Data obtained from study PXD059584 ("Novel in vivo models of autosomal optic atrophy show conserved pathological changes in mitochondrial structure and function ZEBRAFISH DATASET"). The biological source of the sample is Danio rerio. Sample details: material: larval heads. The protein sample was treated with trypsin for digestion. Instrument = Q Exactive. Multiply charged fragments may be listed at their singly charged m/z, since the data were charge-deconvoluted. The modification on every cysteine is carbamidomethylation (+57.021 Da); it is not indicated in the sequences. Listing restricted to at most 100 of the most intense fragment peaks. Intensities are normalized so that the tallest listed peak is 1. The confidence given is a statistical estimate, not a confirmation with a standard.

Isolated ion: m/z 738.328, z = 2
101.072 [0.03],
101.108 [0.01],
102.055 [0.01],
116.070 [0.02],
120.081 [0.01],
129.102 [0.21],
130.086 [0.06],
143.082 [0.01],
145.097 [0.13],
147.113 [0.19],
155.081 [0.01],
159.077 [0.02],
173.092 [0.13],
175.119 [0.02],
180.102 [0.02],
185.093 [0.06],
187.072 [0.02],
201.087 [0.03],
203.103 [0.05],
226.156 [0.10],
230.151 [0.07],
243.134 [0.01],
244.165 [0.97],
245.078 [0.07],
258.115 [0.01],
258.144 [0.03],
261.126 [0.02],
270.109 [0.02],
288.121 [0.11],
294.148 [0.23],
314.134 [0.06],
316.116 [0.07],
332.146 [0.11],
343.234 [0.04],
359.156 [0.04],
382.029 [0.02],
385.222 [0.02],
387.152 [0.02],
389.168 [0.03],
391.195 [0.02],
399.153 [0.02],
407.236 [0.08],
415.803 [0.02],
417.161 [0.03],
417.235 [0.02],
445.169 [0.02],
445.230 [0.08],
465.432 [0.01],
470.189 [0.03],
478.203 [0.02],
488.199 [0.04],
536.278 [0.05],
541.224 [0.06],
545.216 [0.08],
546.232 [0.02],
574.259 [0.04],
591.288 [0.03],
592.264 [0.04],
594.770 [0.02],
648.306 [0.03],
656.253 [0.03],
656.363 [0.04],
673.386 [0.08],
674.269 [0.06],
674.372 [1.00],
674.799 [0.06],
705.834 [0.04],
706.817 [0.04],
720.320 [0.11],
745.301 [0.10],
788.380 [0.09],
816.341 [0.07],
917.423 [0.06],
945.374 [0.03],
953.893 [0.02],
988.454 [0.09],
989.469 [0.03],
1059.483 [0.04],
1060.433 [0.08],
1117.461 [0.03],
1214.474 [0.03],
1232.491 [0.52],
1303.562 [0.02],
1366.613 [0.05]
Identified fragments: 147.113 is y1 +K; 244.165 is y2 +P; 788.380 is y7; 917.423 is y8 +E; 988.454 is y9 +A; 1059.483 is y10 +A; 594.770 is y11^2 +E; 1303.562 is y12 +D; 173.092 is b2 +TA; 288.121 is b3 +D; 417.161 is b4 +E; 488.199 is b5 +A; 745.301 is b8 +AEG; 1117.461 is b11 +EKD; 1232.491 is b12 +D; 129.102 is y1-18; 130.086 is y1-17; 226.156 is y2-18; 155.081 is b2-18; 270.109 is b3-18; 399.153 is b4-18; 470.189 is b5-18; 541.224 is b6-18; 1214.474 is b12-18; 145.097 is a2; 389.168 is a4; 143.082 is int AA; 159.077 is int AD-28; 187.072 is int AD; 201.087 is int EA; 230.151 is int EK-28; 245.078 is int DE; 258.144 is int EK; 316.116 is int ADE; 359.156 is int KDD; 387.152 is int ADEA; 101.108 is imm K; 102.055 is imm E
Putative peptide: TADEAAEGEKDDPK
Confidence in the match: near certain, 99%
Close rivals: none found
Modified residues: none
Calculated mass: 1474.6423 Da
Explained intensity: 54%
Organism: Danio rerio
Neutral mass: 1474.641 Da